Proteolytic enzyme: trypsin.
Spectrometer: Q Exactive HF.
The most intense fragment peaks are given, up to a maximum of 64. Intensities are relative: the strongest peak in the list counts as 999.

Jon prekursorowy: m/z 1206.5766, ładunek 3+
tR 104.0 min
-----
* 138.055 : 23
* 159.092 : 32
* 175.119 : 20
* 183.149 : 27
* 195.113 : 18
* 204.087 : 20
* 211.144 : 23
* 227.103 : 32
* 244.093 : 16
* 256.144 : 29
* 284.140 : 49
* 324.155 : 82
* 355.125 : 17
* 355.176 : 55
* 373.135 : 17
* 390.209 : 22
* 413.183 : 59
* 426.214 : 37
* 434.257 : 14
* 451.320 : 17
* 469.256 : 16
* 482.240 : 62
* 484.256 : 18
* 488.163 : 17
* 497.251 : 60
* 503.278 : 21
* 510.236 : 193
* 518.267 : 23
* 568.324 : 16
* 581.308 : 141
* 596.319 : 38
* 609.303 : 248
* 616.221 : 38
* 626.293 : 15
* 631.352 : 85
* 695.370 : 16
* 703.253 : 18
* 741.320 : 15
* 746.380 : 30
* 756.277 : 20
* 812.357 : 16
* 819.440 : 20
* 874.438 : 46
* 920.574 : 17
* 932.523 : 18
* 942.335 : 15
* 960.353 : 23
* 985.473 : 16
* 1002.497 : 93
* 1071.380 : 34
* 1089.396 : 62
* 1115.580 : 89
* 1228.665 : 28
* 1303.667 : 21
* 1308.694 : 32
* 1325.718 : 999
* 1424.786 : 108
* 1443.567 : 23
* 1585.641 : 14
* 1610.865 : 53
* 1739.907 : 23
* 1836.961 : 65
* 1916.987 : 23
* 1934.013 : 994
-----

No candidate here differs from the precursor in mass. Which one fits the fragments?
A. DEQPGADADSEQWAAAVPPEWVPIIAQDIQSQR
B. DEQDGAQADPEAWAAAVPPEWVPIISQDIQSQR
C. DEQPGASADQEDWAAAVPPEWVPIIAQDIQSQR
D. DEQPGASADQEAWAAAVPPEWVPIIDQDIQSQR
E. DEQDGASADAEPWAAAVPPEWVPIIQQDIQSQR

Option E, DEQDGASADAEPWAAAVPPEWVPIIQQDIQSQR.

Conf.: 0.99
Assigned peaks:
1325.718: y11
1934.013: y16
609.303: int(PPEWV)
510.236: int(PPEW)
1424.786: y12
1002.497: y8
1115.580: y9
631.352: y5
324.155: int(PPE)
1836.961: y15
1089.396: b11
497.251: int(PWAAA)
413.183: int(EPW)
355.176: int(PWA)
1610.865: y13
284.140: int(PW)
874.438: y7
596.319: int(PWAAAV)
616.221: b6
426.214: int(PWAA)
1071.380: b11-H2O
227.103: int(EP)
1308.694: y11-NH3
159.092: Imm-W
746.380: y6
256.144: int(PW-CO)
1228.665: y10
183.149: int(PI-CO)
1916.987: y16-NH3
211.144: int(PI)
960.353: b10
1739.907: y14
1443.567: b14
518.267: y4
390.209: y3
756.277: b8-H2O
175.119: y1
195.113: int(PP)
703.253: b7
373.135: b3
355.125: b3-H2O
488.163: b4
985.473: y8-NH3
244.093: int(QD)
695.370: int(PIIQQD)
942.335: b10-H2O
1585.641: b16